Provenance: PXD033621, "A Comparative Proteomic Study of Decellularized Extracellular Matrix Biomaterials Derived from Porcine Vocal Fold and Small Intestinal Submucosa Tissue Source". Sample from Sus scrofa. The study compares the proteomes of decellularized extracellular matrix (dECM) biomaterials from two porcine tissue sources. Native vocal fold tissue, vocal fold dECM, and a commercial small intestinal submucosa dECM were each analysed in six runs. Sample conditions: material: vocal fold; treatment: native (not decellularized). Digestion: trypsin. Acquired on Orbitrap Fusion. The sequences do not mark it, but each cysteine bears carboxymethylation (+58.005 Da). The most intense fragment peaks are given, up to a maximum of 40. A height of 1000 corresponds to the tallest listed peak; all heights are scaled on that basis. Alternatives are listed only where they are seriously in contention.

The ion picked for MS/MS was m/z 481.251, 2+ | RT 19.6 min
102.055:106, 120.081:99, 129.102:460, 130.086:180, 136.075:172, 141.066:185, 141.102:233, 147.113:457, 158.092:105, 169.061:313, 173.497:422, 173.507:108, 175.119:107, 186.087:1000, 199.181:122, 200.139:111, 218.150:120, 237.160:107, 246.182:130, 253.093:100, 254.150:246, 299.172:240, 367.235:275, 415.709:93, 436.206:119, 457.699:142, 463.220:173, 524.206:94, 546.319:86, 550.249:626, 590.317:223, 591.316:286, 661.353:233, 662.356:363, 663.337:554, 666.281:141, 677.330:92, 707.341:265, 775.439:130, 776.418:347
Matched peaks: 147.113 (y(1) +K), 436.206 (y(4) +SSD), 550.249 (y(5) +N), 663.337 (y(6) +I), 776.418 (y(7) +L), 186.087 (b(2) +AN), 299.172 (b(3) +L), 129.102 (y(1)-H2O), 130.086 (y(1)-NH3), 169.061 (b(2)-NH3), 158.092 (a(2))
ID: ANLINSSDK
Conf.: 99%
Modified residues: none
Calculated monoisotopic mass: 960.4876 Da
Matched intensity: 47%
Bond coverage: 5 of 8
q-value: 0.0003
Measured neutral mass: 960.487 Da
Residues the ladder does not order: A1-N2, S6-D8